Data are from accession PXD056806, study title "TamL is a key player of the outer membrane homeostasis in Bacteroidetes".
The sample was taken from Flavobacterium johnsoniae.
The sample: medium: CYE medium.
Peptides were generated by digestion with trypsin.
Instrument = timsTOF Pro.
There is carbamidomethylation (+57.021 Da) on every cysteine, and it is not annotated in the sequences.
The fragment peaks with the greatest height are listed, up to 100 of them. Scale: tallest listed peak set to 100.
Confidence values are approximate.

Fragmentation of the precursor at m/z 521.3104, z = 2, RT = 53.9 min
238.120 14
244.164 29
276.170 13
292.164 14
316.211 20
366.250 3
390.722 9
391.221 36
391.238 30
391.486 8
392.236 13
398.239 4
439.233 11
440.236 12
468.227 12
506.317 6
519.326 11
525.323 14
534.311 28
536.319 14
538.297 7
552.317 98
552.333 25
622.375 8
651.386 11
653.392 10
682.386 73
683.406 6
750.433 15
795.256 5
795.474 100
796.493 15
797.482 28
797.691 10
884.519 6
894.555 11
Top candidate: FVIYKFPK (confident, 99%)
Chemical formula: C55H80N10O10 | Theoretical neutral mass: 1040.6059 Da | Matched intensity: 62% | From protein: Uncharacterized lipoprotein YddW, UPF0748 family (SAMN05444388_102369, A0A1M5J3A6) | Organism: Flavobacterium johnsoniae | Measured neutral mass: 1040.606 Da | Order not fixed by the main ion series: P7-K8
Fragment ions:
795.474,y6
552.317,internal-IYKF
682.386,y5
391.221,b6-NH3(2+)
391.238,y3
244.164,y2
292.164,internal-YK
276.170,internal-KF
519.326,y4
439.233,internal-YKF
651.386,b5
894.555,y7
390.722,b6-H2O(2+)
398.239,y6(2+)